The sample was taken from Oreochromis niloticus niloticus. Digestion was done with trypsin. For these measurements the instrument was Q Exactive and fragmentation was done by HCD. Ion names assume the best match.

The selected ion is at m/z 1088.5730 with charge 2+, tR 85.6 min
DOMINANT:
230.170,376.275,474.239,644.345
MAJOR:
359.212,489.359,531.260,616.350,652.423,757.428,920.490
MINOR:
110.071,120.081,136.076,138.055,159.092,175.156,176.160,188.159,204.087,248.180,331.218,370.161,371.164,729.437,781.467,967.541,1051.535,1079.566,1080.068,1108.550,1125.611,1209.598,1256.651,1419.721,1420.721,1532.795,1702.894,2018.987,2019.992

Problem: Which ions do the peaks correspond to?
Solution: 376.275 is y1 | 489.359 is y2 | 652.423 is y3 | 781.467 is y4 | 967.541 is y5 | 1125.611 is y7 | 1256.651 is y8 | 1419.721 is y9 | 1532.795 is y10 | 1702.894 is y12 | 359.212 is b1 | 474.239 is b2 | 531.260 is b3 | 644.345 is b4 | 757.428 is b5 | 920.490 is b6 | 1051.535 is b7 | 1108.550 is b8 | 1209.598 is b9 | 331.218 is a1 | 616.350 is a4 | 729.437 is a5 | 1079.566 is p-H2O 2+ | 1080.068 is p-NH3 2+ | 136.076 is Y immonium | 159.092 is W immonium | 230.170 is tag ion | 1420.721 is y9 isotope

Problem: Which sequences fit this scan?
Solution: (tmt)-EDGIIYMGTWEYIK(tmt)
Assignment confidence: very high